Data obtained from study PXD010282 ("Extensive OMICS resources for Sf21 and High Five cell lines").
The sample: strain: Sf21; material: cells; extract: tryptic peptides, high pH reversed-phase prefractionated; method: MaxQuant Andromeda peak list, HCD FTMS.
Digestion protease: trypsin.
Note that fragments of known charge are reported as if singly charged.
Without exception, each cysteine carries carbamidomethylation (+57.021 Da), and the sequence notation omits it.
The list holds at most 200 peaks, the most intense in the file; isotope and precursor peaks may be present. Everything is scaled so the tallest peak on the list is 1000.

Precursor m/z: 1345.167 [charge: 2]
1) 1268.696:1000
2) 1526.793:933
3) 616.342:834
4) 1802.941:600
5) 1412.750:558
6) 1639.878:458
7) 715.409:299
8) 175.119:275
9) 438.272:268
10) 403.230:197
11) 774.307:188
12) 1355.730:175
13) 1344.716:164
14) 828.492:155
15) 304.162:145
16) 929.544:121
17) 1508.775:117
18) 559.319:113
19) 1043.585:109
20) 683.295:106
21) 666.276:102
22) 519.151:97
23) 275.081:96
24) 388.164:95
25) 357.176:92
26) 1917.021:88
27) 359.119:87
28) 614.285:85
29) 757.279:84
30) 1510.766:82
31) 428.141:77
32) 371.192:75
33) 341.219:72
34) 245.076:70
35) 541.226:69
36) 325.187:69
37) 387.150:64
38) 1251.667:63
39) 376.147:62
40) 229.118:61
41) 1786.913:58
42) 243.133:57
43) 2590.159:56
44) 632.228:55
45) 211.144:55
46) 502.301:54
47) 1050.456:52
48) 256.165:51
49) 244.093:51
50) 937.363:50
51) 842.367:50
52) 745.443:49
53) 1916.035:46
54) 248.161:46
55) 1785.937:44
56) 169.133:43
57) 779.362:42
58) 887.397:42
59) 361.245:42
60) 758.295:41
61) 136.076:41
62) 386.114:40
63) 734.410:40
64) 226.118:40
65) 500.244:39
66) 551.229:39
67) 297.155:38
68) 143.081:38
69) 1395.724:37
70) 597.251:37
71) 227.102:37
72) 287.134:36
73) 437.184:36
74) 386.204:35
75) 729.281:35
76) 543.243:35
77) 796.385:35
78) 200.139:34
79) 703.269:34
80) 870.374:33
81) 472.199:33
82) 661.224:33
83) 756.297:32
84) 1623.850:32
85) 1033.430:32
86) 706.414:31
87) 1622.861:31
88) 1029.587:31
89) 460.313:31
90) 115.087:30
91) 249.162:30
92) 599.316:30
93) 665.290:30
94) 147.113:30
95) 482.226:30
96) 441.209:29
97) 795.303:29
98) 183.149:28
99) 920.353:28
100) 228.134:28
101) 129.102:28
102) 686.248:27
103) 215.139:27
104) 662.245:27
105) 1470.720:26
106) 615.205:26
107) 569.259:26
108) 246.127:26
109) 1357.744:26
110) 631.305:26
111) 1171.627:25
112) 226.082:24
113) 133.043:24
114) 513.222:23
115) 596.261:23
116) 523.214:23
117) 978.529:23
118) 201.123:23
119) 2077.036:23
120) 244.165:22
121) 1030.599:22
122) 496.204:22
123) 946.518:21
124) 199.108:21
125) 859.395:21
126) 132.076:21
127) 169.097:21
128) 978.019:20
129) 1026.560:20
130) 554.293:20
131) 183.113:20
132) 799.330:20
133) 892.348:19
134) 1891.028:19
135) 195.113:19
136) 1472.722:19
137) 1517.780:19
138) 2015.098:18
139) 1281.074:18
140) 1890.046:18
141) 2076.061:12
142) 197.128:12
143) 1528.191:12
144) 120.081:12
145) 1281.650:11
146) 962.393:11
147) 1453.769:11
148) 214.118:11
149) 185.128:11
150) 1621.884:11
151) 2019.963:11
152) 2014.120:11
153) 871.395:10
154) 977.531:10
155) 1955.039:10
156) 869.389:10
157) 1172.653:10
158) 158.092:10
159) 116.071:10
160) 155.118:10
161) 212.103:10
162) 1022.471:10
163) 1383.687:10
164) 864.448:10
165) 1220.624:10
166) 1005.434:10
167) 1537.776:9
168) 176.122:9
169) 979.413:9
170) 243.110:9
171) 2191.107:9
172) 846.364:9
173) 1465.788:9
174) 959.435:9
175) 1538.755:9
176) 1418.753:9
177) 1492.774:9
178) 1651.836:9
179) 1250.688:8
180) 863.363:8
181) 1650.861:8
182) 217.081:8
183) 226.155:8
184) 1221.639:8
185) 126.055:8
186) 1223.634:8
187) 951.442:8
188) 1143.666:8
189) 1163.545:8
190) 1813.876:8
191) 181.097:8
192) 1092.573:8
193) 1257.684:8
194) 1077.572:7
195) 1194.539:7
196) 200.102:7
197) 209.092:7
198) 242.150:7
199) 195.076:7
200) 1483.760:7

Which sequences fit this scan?
AAIDENCIYINGSPQNTLVGGVVER [0.99]

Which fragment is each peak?
115.087 is a2, 133.043 is Imm-C(cam), 136.076 is Imm-Y, 143.081 is b2, 158.092 is y1-17, 175.119 is y1, 176.122 is y1 isotope, 185.128 is AI internal, 197.128 is TL-18 internal, 200.139 is IN-28 internal, 201.123 is ID-28 internal, 214.118 is VGG internal, 215.139 is TL internal, 217.081 is DE-28 internal, 226.082 is EN-18 internal, 226.118 is PQ internal, 228.134 is IN internal, 229.118 is ID internal, 243.110 is QN internal, 244.093 is EN internal, 245.076 is DE internal, 256.165 is b3, 275.081 is NC internal, 287.134 is y2-17, 304.162 is y2, 359.119 is DEN internal, 371.192 is b4, 386.204 is y3-17, 388.164 is NCI internal, 403.230 is y3, 437.184 is CIY internal, 441.209 is PQNT internal, 482.226 is b5-18, 502.301 is y4, 519.151 is DENC internal, 551.229 is NCIY internal, 554.293 is PQNTL internal, 559.319 is y5, 596.261 is b6-18, 597.251 is b6-17, 599.316 is y6-17, 614.285 is b6, 616.342 is y6, 715.409 is y7, 756.297 is b7-18, 757.279 is b7-17, 774.307 is b7, 828.492 is y8, 859.395 is a8, 869.389 is b8-18, 870.374 is b8-17, 887.397 is b8, 929.544 is y9, 1026.560 is y10-17, 1033.430 is b9-17, 1043.585 is y10, 1050.456 is b9, 1163.545 is b10, 1250.688 is y12-18, 1251.667 is y12-17, 1268.696 is y12, 1355.730 is y13, 1395.724 is y14-17, 1412.750 is y14, 1508.775 is y15-18, 1526.793 is y15, 1622.861 is y16-17, 1639.878 is y16, 1802.941 is y17, 1916.035 is y18, 2076.061 is y19

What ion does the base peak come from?
m/z 1268.696 is assigned as y12, that is, the last 12 residues (PQNTLVGGVVER), charge 1+.

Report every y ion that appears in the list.
y1, y2, y3, y4, y5, y6, y7, y8, y9, y10, y12, y13, y14, y15, y16, y17, y18 and y19.

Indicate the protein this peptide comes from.
Inositol-3-phosphate synthase (LOC118271915, A0A9R0DMG0, Spodoptera frugiperda), residues 268 to 292; it is shared, with other genes numbering 1.

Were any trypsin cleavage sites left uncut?
No missed sites.